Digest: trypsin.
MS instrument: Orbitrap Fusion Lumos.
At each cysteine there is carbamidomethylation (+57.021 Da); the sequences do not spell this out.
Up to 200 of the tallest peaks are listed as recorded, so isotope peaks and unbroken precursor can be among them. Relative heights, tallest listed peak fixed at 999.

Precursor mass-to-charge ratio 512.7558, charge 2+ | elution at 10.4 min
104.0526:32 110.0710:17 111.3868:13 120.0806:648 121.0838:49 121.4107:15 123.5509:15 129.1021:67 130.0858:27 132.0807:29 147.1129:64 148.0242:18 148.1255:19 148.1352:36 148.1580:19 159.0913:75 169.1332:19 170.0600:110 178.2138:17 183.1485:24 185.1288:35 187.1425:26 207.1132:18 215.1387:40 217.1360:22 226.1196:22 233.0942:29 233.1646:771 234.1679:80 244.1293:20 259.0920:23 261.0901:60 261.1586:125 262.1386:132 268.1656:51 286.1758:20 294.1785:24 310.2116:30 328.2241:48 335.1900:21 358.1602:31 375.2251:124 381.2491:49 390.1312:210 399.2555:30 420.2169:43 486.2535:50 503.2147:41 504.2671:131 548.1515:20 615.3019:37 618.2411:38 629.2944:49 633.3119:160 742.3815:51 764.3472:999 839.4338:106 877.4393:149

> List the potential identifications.
FIMEELDK, almost certain

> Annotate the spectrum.
| m/z | ion |
|---|---|
| 104.05 | imm(M) |
| 120.08 | imm(F) |
| 121.08 | imm(F) iso1 |
| 129.10 | y1-H2O |
| 130.09 | y1-NH3 |
| 147.11 | y1 |
| 233.09 | ME-CO internal |
| 233.16 | a2 |
| 234.17 | a2 iso1 |
| 244.13 | y2-H2O |
| 259.09 | EE internal |
| 261.09 | ME internal |
| 261.16 | b2 |
| 262.14 | y2 |
| 358.16 | ELD internal |
| 375.23 | y3 |
| 390.13 | MEE internal |
| 486.25 | y4-H2O |
| 503.21 | IMEE internal |
| 504.27 | y4 |
| 615.30 | y5-H2O |
| 633.31 | y5 |
| 764.35 | y6 |
| 877.44 | y7 |